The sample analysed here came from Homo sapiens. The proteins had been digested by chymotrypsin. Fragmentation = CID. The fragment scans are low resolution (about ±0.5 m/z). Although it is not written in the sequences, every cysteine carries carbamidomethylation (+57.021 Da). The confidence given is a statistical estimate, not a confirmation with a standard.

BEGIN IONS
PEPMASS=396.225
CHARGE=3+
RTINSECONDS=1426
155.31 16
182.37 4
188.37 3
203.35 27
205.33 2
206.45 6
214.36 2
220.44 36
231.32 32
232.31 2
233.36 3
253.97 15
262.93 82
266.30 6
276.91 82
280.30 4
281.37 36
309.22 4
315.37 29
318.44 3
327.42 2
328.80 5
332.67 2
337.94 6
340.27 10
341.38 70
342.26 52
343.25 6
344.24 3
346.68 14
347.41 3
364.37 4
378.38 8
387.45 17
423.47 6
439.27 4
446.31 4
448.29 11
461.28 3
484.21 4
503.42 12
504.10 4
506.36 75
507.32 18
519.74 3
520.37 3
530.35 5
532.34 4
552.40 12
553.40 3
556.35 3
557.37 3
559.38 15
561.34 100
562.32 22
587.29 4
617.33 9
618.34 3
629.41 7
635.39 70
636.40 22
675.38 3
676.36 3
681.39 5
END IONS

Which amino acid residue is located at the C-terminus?
That is tyrosine (Y).

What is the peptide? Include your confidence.
RGQPLEPKVY
Match confidence: 0.99

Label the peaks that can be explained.
b4^2+ (220.44), y4^2+ (253.97), b5^2+ (276.91), y2 (281.37), b6^2+ (341.38), b4 (439.27), b9^2+ (503.42), y4 (506.36), y4 13C (507.32), b5 (552.40), b5 13C (553.40), y5 (635.39), y5 13C (636.40), b6 (681.39)

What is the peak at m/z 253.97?
The peak at m/z 253.97 is assigned to y4^2+, which represents the last 4 residues (PKVY), charge 2+.

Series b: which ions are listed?
b4, b5, b6 and b9.